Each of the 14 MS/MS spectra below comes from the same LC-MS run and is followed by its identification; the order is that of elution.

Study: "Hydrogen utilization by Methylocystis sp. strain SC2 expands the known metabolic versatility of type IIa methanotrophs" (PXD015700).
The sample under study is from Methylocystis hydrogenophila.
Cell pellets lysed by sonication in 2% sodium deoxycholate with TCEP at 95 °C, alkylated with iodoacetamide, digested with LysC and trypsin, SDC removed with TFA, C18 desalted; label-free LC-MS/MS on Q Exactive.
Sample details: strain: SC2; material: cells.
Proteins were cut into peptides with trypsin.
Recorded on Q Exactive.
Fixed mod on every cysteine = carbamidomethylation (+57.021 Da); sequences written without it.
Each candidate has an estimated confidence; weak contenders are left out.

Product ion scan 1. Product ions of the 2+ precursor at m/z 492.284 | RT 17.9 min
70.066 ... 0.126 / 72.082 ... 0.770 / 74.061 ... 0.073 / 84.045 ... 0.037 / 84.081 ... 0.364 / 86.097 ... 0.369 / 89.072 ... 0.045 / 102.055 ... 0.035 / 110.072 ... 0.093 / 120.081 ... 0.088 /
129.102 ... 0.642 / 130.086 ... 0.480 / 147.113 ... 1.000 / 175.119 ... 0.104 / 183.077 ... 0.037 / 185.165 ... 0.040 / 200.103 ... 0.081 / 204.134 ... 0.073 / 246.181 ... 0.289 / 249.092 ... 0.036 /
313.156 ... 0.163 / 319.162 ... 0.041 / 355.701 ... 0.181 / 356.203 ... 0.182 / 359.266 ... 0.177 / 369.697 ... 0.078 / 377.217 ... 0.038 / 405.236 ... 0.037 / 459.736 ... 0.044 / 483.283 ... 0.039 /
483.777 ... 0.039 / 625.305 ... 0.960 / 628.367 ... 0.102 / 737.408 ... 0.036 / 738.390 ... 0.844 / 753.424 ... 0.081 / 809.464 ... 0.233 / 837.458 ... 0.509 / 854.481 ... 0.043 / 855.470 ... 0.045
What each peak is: y(1)+ 147.11; y(2)+ 246.18; y(3)+ 359.27; y(6)+ 628.37; b(2)+ 200.10; b(3)+ 356.20; b(6)+ 625.31; b(6)++ 313.16; b(7)+ 738.39; b(7)++ 369.70; b(8)+ 837.46; y(1)-H2O+ 129.10; y(1)-NH3+ 130.09; b(2)-NH3+ 183.08; a(8)+ 809.46; prec-H2O++ 483.28; prec-NH3++ 483.78; P immonium 70.07; V immonium 72.08; Q-NH3 immonium 84.05; K-NH3 immonium 84.08; L/I immonium 86.10
Peptide matches:
#1 AQRPGDIVK: 99%

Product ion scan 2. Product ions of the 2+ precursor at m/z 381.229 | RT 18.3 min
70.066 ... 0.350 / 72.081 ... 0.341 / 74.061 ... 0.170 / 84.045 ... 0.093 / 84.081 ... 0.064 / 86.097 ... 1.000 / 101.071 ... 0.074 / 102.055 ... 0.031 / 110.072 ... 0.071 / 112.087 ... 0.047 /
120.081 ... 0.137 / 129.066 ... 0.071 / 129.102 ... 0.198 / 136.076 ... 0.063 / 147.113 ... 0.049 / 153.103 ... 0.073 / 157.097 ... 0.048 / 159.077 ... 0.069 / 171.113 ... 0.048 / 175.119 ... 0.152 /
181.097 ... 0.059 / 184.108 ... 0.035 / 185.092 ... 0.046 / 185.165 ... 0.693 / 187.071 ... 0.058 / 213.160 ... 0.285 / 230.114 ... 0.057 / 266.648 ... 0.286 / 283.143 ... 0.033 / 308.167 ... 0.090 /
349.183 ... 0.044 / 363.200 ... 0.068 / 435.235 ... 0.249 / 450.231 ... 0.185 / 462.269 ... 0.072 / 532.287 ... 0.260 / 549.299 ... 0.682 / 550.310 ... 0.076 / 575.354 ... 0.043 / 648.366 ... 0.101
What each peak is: y(1)+ 175.12; y(3)+ 349.18; y(4)+ 450.23; y(5)+ 549.30; y(6)+ 648.37; b(2)+ 213.16; a(2)+ 185.17; V immonium 72.08; T immonium 74.06; L/I immonium 86.10; R-NH3 immonium 112.09
Peptide matches:
#1 IVVTSSR: 98%

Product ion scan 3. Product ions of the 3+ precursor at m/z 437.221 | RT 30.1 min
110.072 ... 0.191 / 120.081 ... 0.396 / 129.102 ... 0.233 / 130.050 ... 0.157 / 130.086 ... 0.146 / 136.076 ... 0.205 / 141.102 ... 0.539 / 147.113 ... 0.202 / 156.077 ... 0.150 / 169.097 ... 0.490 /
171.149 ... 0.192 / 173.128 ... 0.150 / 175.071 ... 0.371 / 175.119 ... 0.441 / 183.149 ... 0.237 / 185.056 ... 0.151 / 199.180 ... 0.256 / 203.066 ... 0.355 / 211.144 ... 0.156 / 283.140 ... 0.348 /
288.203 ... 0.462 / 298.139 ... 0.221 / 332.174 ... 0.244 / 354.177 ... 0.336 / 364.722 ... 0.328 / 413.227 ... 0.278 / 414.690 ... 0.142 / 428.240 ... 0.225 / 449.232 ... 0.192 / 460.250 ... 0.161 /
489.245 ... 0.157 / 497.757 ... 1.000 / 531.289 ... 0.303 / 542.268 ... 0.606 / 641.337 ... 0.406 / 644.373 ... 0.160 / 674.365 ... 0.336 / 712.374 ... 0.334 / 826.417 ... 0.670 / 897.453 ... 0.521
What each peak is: y(1)+ 175.12; y(3)+ 413.23; y(4)+ 542.27; y(5)+ 641.34; y(6)+ 712.37; y(7)+ 826.42; y(8)+ 897.45; y(8)++ 449.23; y(9)++ 497.76; y(9)+++ 332.17; b(2)+ 203.07; y(9)-NH3++ 489.25; b(2)-H2O+ 185.06; b(3)-H2O+ 298.14; a(2)+ 175.07; int. PA-CO 141.10; int. PA 169.10; int. LP-CO 183.15; int. LP 211.14; int. PAN 283.14; int. PANA 354.18; H immonium 110.07
Peptide matches:
#1 DSLPANAVETHR: 99%

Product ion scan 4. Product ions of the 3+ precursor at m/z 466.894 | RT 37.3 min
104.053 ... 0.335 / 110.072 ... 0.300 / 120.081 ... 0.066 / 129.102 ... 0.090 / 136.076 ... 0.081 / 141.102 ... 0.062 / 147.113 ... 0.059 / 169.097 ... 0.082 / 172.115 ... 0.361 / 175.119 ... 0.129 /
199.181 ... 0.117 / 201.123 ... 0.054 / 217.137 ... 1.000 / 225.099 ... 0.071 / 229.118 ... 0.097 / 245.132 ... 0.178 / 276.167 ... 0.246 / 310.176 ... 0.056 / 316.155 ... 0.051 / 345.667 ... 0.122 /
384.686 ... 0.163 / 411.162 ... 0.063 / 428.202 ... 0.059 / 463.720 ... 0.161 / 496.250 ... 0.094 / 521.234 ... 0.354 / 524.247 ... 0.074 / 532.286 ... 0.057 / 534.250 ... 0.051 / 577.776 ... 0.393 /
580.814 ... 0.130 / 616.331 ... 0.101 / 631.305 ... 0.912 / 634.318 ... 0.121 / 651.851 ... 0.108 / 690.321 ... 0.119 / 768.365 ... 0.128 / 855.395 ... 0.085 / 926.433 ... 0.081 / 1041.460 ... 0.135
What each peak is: y(1)+ 175.12; y(2)+ 276.17; y(4)+ 534.25; y(5)++ 316.16; y(7)+ 855.40; y(7)++ 428.20; y(8)+ 926.43; y(8)++ 463.72; y(9)+ 1041.46; y(9)++ 521.23; y(10)++ 577.78; y(11)++ 634.32; b(2)+ 245.13; b(7)+ 768.37; b(7)++ 384.69; a(2)+ 217.14; int. ID-CO 201.12; int. SH 225.10; int. ID 229.12; int. DASH 411.16; M immonium 104.05; H immonium 110.07
Peptide matches:
#1 MLIDASHPEETR: 99%

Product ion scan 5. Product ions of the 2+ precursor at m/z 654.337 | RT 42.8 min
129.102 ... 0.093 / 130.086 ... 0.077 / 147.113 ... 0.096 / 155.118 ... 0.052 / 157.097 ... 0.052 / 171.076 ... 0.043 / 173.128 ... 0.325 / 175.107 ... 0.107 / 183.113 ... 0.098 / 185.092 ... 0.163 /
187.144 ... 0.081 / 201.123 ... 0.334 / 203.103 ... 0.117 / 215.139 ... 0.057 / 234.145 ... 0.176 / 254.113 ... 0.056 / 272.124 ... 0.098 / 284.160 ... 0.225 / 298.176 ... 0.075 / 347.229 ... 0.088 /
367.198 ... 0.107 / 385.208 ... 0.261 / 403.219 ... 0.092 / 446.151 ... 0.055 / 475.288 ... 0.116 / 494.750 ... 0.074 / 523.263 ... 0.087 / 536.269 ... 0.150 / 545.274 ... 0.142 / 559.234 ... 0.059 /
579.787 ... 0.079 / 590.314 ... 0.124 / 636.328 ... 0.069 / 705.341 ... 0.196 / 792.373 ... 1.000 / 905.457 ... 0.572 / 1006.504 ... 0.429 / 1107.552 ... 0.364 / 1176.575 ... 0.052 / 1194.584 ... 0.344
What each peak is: y(1)+ 147.11; y(2)+ 234.15; y(3)+ 347.23; y(4)+ 475.29; y(5)+ 590.31; y(6)+ 705.34; y(7)+ 792.37; y(8)+ 905.46; y(9)+ 1006.50; y(10)+ 1107.55; y(11)+ 1194.58; b(2)+ 201.12; b(4)+ 403.22; y(1)-H2O+ 129.10; y(1)-NH3+ 130.09; y(9)-H2O++ 494.75; y(10)-H2O++ 545.27; y(11)-H2O+ 1176.58; b(2)-H2O+ 183.11; b(3)-H2O+ 284.16; b(4)-H2O+ 385.21; a(2)+ 173.13; int. TT-CO 175.11; int. TT-H2O 185.09; int. TL-CO 187.14; int. TT 203.10; int. TL 215.14; int. SDDQ 446.15
Peptide matches:
#1 ISTTLSDDQLSK: 99%

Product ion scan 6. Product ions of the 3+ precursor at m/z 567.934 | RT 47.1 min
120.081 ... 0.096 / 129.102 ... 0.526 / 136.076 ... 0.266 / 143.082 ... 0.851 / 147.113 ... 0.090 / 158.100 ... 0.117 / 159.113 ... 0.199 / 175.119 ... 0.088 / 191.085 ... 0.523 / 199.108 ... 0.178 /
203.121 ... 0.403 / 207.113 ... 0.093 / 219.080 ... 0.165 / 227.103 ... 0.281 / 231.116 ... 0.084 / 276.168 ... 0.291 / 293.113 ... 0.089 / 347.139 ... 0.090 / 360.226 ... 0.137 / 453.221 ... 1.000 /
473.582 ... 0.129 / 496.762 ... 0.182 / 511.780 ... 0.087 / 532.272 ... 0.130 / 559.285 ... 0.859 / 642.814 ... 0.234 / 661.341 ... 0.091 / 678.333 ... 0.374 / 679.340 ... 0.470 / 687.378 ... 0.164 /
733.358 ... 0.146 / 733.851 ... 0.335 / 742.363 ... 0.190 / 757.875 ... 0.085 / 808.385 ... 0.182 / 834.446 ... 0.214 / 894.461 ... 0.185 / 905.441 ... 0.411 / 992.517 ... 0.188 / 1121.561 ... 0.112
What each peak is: y(1)+ 175.12; y(2)+ 276.17; y(5)+ 559.29; y(6)+ 687.38; y(7)+ 834.45; y(9)+ 992.52; y(9)++ 496.76; y(10)+ 1121.56; y(11)++ 642.81; y(12)++ 678.33; y(13)++ 742.36; b(2)+ 219.08; b(3)+ 347.14; y(13)-H2O++ 733.36; y(13)-NH3++ 733.85; a(2)+ 191.09; int. YE 293.11; F immonium 120.08; Y immonium 136.08
Peptide matches:
#1 SMQAYESAFKPGETR: 99%

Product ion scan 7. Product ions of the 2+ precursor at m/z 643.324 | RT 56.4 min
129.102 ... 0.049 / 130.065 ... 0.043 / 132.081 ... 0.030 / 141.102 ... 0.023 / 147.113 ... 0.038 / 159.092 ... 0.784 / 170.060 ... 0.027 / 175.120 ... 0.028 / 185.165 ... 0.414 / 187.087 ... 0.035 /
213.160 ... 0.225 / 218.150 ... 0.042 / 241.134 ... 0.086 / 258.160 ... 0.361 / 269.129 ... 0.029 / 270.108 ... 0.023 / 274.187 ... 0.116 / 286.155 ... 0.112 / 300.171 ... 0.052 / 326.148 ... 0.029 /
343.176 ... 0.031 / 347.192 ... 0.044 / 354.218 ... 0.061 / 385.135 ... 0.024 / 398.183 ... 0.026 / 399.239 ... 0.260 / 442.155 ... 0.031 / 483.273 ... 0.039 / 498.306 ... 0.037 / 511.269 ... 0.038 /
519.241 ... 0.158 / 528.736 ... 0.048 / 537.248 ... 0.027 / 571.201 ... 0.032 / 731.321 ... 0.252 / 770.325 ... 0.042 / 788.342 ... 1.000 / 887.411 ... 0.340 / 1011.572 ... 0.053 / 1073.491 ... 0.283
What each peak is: y(1)+ 147.11; y(2)+ 218.15; y(3)+ 347.19; y(5)+ 519.24; y(7)+ 731.32; y(8)+ 788.34; y(9)+ 887.41; y(10)+ 1073.49; y(10)++ 537.25; b(2)+ 213.16; b(3)+ 399.24; b(4)+ 498.31; y(1)-H2O+ 129.10; y(8)-H2O+ 770.33; y(10)-NH3++ 528.74; a(2)+ 185.17; int. WV-CO 258.16; int. GPD 270.11; int. WV 286.16; int. IW 300.17; int. WVG 343.18; int. PDGD 385.14; W immonium 159.09
Peptide matches:
#1 VIWVGPDGDEAK: 99%

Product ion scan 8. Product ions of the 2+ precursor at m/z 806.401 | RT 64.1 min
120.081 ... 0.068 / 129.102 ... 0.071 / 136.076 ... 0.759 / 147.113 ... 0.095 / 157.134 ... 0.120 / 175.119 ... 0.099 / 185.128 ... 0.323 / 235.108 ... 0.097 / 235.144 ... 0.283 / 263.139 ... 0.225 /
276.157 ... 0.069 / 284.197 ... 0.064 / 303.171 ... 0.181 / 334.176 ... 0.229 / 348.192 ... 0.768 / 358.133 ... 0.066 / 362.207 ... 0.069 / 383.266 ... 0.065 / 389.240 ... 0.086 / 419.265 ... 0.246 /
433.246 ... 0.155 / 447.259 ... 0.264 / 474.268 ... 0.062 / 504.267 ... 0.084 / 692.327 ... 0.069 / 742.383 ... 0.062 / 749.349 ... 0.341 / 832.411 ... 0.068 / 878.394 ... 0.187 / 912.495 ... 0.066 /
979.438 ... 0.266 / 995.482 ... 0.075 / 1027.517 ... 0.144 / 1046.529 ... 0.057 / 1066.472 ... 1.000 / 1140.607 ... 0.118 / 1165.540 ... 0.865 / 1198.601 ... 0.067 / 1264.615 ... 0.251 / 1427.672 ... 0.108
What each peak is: y(1)+ 147.11; y(2)+ 276.16; y(3)+ 389.24; y(4)+ 504.27; y(6)+ 692.33; y(7)+ 749.35; y(8)+ 878.39; y(9)+ 979.44; y(10)+ 1066.47; y(11)+ 1165.54; y(12)+ 1264.62; y(13)+ 1427.67; b(2)+ 185.13; b(3)+ 348.19; b(4)+ 447.26; y(1)-H2O+ 129.10; a(2)+ 157.13; a(4)+ 419.27; int. AY 235.11; int. YV-CO 235.14; int. YV 263.14; int. AYV 334.18; int. YVV 362.21; int. AYVV 433.25; Y immonium 136.08
Peptide matches:
#1 IAYVVSTEGGMDIEK: 99%

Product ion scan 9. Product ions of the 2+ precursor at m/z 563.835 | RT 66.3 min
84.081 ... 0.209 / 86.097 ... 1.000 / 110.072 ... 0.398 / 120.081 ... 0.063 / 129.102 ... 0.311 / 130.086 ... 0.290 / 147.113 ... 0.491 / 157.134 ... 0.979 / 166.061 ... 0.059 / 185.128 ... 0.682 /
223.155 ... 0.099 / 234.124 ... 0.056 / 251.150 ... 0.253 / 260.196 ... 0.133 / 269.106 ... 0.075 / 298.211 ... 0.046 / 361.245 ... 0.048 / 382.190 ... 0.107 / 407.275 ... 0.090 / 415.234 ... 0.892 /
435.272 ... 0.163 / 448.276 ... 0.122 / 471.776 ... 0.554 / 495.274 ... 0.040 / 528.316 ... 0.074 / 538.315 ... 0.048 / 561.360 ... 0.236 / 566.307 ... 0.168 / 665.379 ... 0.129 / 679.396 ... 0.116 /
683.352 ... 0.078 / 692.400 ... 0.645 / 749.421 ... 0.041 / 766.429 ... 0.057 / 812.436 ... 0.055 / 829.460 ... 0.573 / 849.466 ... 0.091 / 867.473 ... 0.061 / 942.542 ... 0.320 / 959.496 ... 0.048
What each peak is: y(1)+ 147.11; y(2)+ 260.20; y(3)+ 361.25; y(4)+ 448.28; y(5)+ 561.36; y(6)+ 692.40; y(7)+ 829.46; y(7)++ 415.23; y(8)+ 942.54; y(8)++ 471.78; y(9)++ 528.32; b(2)+ 185.13; b(3)+ 298.21; b(4)+ 435.27; b(5)+ 566.31; b(6)+ 679.40; b(7)+ 766.43; b(8)+ 867.47; y(1)-H2O+ 129.10; y(1)-NH3+ 130.09; y(7)-NH3+ 812.44; b(8)-H2O+ 849.47; a(2)+ 157.13; a(4)+ 407.28; a(5)+ 538.32; int. LH-CO 223.16; int. LH 251.15; int. HM 269.11; int. LHM 382.19; int. ILHM 495.27; K-NH3 immonium 84.08; L/I immonium 86.10; H immonium 110.07
Peptide matches:
#1 AILHMLSTLK: 99%

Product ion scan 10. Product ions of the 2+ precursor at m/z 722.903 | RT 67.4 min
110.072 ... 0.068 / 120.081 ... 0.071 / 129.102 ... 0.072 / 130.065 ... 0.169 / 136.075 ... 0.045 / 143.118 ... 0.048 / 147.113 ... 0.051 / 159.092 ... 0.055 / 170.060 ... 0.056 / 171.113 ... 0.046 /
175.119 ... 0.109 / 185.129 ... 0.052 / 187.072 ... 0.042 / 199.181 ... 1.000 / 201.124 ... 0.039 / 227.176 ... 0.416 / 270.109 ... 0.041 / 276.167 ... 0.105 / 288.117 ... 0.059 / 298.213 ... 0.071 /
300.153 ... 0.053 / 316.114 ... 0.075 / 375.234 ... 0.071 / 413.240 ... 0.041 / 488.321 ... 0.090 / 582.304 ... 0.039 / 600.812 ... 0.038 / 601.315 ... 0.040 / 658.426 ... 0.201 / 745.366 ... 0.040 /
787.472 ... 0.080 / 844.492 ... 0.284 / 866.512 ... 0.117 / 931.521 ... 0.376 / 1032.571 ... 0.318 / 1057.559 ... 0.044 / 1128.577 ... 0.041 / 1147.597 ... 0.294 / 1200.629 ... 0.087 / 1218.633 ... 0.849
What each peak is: y(1)+ 175.12; y(2)+ 276.17; y(3)+ 375.23; y(4)+ 488.32; y(6)+ 658.43; y(7)+ 787.47; y(8)+ 844.49; y(9)+ 931.52; y(10)+ 1032.57; y(11)+ 1147.60; y(12)+ 1218.63; b(2)+ 227.18; b(3)+ 298.21; b(4)+ 413.24; b(6)+ 601.32; y(12)-H2O+ 1200.63; y(12)-H2O++ 600.81; a(2)+ 199.18; int. GL-CO 143.12; int. GL 171.11; int. IA 185.13; int. AD 187.07; int. VT 201.12; int. ADT-H2O 270.11; int. ADT 288.12; int. IAD 300.15
Peptide matches:
#1 LIADTSGEGLLVTR: 99%

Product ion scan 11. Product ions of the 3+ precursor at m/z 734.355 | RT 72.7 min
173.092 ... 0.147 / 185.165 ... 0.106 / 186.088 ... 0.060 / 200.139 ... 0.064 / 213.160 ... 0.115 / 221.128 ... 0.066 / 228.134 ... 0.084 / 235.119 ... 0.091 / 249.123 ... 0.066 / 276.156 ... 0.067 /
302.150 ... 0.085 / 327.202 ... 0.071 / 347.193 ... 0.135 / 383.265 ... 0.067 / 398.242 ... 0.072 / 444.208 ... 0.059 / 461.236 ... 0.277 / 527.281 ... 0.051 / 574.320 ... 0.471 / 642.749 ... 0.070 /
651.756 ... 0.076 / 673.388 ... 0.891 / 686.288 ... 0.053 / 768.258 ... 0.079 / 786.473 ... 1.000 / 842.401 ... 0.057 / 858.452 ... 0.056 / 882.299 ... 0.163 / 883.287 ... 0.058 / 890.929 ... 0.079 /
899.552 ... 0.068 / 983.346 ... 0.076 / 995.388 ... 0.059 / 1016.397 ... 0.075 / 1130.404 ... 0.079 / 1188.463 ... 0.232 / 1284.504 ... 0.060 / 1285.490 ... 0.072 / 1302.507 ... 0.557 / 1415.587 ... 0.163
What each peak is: y(2)+ 276.16; y(3)+ 347.19; y(4)+ 461.24; y(5)+ 574.32; y(6)+ 673.39; y(7)+ 786.47; y(8)+ 899.55; y(15)++ 842.40; y(16)++ 890.93; b(2)+ 173.09; b(11)+ 1188.46; b(12)+ 1302.51; b(12)++ 651.76; b(13)+ 1415.59; y(4)-NH3+ 444.21; b(3)-H2O+ 302.15; b(12)-H2O+ 1284.50; b(12)-NH3+ 1285.49; b(12)-H2O++ 642.75; int. IV-CO 185.17; int. NA 186.09; int. NI-CO 200.14; int. IV 213.16; int. TF-CO 221.13; int. NI 228.13; int. PH 235.12; int. TF 249.12; int. VIN 327.20; int. VINA 398.24
Peptide matches:
#1 ATFTPHMDDGDNIIVINAEK: 99%

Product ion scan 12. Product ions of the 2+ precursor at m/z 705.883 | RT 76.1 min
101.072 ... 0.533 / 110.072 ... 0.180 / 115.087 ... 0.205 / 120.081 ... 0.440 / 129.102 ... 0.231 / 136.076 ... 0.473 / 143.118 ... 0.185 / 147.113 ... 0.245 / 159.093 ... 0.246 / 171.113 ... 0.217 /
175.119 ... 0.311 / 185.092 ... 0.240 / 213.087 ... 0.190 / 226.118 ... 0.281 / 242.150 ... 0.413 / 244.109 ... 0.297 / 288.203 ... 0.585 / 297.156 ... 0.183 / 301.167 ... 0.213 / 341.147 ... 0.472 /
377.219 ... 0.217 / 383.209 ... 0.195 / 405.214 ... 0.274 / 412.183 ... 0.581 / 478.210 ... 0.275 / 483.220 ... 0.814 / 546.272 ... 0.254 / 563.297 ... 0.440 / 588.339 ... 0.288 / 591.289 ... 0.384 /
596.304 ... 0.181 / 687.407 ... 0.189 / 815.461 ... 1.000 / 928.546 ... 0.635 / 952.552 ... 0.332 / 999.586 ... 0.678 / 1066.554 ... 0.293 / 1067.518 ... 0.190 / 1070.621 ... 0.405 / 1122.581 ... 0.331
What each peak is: y(1)+ 147.11; y(6)+ 588.34; y(7)+ 687.41; y(9)+ 815.46; y(10)+ 928.55; y(11)+ 999.59; y(12)+ 1070.62; b(2)+ 213.09; b(3)+ 341.15; b(4)+ 412.18; b(5)+ 483.22; b(6)+ 596.30; y(1)-H2O+ 129.10; a(2)+ 185.09; int. IG-CO 143.12; int. IG 171.11; int. PQ 226.12; int. AIG 242.15; int. PQA 297.16; Q immonium 101.07
Peptide matches:
#1 DPQAAIGAVGEALAK: 99%

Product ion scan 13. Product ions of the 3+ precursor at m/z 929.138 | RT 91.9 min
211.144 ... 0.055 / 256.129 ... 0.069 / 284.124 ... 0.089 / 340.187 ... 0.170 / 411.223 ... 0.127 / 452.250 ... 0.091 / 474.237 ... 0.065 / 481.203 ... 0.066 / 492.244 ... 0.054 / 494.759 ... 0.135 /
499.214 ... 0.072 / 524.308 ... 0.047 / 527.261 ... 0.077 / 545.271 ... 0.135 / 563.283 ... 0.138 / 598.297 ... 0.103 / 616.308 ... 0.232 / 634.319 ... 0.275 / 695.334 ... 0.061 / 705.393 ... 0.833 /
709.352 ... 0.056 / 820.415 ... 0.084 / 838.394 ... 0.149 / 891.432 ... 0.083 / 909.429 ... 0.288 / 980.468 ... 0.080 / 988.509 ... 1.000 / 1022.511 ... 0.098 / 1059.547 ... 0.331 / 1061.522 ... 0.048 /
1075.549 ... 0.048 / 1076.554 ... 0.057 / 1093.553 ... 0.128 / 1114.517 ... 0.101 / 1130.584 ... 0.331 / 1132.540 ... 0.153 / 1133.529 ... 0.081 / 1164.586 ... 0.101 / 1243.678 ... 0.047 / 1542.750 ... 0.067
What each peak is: y(4)+ 452.25; y(7)+ 705.39; y(8)+ 820.42; y(10)+ 988.51; y(10)++ 494.76; y(11)+ 1059.55; y(12)+ 1130.58; y(13)+ 1243.68; y(23)++ 1076.55; b(5)+ 492.24; b(6)+ 563.28; b(7)+ 634.32; b(17)+ 1542.75; b(3)-H2O+ 256.13; b(5)-H2O+ 474.24; b(6)-H2O+ 545.27; b(7)-H2O+ 616.31; b(13)-H2O+ 1114.52; int. PI 211.14; int. PEG 284.12; int. PIE 340.19; int. APIE 411.22; int. PEGGSA 499.21; int. PIEAI 524.31
Peptide matches:
#1 TTAFAAAPEGGSAPIEAIAAPADPGVSAFK: 90%

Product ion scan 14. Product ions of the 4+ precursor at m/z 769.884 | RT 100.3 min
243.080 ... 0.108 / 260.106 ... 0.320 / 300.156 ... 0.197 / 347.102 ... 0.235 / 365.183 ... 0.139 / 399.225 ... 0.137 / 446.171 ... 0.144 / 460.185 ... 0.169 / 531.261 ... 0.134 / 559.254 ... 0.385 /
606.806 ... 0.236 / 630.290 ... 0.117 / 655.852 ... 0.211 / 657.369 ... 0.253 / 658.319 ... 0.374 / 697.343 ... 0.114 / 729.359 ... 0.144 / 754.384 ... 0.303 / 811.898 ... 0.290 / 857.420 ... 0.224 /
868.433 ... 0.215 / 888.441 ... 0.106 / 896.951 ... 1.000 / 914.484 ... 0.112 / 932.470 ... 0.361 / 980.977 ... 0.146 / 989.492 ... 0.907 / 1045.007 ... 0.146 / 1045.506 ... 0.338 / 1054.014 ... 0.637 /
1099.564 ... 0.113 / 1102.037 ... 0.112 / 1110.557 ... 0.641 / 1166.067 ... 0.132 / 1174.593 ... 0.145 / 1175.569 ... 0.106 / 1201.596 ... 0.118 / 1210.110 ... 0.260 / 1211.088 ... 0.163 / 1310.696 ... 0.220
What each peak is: y(6)+ 657.37; y(13)++ 754.38; y(14)++ 811.90; y(15)++ 868.43; y(16)++ 896.95; y(17)++ 932.47; y(18)++ 989.49; y(19)++ 1054.01; y(20)++ 1110.56; y(21)++ 1174.59; y(22)++ 1210.11; b(2)+ 260.11; b(4)+ 446.17; b(5)+ 559.25; b(6)+ 658.32; b(7)+ 729.36; b(8)+ 857.42; y(16)-NH3++ 888.44; y(18)-NH3++ 980.98; y(19)-H2O++ 1045.01; y(19)-NH3++ 1045.51; y(20)-NH3++ 1102.04; y(21)-NH3++ 1166.07; a(5)+ 531.26; int. ADL 300.16; int. CAD 347.10; int. ADLV 399.23; int. CADL 460.19
Peptide matches:
#1 VCADLVAQLENAGLDVLHDDRDERPGAK: 99%